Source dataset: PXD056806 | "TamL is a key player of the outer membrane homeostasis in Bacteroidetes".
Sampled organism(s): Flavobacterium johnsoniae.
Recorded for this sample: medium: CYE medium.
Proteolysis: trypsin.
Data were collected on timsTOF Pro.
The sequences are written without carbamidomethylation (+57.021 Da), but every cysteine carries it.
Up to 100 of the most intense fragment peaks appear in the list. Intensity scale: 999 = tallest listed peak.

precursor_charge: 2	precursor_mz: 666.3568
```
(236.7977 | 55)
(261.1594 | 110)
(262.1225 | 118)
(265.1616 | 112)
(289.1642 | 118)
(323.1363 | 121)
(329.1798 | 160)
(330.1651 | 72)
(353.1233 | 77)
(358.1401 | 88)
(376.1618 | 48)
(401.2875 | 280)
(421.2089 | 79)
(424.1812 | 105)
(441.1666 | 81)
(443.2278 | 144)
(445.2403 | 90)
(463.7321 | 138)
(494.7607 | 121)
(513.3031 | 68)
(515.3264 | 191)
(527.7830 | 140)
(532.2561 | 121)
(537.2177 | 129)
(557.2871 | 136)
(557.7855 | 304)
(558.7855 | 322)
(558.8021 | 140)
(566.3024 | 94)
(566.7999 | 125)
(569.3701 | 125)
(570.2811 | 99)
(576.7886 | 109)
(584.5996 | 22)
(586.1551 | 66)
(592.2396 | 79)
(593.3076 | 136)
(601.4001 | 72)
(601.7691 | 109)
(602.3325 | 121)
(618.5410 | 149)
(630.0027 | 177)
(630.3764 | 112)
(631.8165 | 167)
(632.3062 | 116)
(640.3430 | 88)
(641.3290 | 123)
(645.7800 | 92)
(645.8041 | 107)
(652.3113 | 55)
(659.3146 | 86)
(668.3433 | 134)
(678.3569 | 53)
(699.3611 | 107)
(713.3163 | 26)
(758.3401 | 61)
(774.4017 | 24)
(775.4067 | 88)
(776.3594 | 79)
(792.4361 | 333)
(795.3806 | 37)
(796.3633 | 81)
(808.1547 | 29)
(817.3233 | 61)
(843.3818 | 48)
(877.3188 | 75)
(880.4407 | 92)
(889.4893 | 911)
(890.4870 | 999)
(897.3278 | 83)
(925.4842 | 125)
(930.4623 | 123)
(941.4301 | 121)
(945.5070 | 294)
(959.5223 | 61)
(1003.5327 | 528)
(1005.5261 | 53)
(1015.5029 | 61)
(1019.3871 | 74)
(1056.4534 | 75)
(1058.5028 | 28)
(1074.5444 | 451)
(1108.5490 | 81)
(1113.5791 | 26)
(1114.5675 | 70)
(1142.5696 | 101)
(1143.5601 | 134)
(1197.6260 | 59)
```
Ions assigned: y2 +NR = 289.16 | y4 +LL = 515.33 | y6 +YN = 792.44 | y7 +P = 889.49 | y7^2 = 445.24 | y8 +N = 1003.53 | y9^2 +Q = 566.30 | b3 +TVQ = 329.18 | b4 +N = 443.23 | b8 = 930.46 | y6-17 = 775.41 | y9-17 = 1114.57 | y9-17^2 = 557.79 | y9^2 iso1 = 566.80 | y7 iso1 = 890.49
Ranking:
#1 TVQNPYNLLNR | very strong, 99%
Elemental formula: C58H94N18O18
Calculated mass: 1330.6993 Da
Mass error: -0.2 ppm
Backbone bonds with an ion: 7 of 10
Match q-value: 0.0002
Stretches of unproven order: T1-V2, Y6-N7, N10-R11